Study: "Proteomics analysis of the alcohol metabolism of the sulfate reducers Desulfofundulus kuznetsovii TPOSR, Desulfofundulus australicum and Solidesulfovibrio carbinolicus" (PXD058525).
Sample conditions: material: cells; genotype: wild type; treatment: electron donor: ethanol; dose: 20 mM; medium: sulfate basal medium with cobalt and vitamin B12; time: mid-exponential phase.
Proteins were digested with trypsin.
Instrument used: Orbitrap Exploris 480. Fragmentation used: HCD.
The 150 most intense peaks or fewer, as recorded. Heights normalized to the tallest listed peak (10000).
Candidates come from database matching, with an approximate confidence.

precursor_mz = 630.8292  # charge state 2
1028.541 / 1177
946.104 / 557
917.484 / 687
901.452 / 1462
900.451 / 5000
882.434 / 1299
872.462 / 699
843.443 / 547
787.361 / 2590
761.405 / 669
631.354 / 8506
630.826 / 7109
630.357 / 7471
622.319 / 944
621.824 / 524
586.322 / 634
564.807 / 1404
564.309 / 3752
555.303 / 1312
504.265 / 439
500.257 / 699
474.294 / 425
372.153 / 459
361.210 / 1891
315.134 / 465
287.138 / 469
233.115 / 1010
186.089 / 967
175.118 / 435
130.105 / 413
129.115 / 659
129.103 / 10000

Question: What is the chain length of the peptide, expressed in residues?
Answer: Residue count: 13.

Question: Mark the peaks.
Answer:
233.115: y2
361.210: y3
474.294: y4
761.405: y7
186.089: b3
315.134: b4
372.153: b5
787.361: b9
900.451: b10
1028.541: b11
564.309: b12 2+
882.434: b10-H2O
555.303: b12-H2O 2+
287.138: a4
621.824: p-H2O 2+
622.319: p-NH3 2+
630.826: p 2+
564.807: b12 2+ isotope
901.452: b10 isotope

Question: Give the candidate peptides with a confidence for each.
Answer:
- GGAEGKGTEIKVD - secure, 99%

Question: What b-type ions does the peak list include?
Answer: b3, b4, b5, b9, b10, b11 and b12.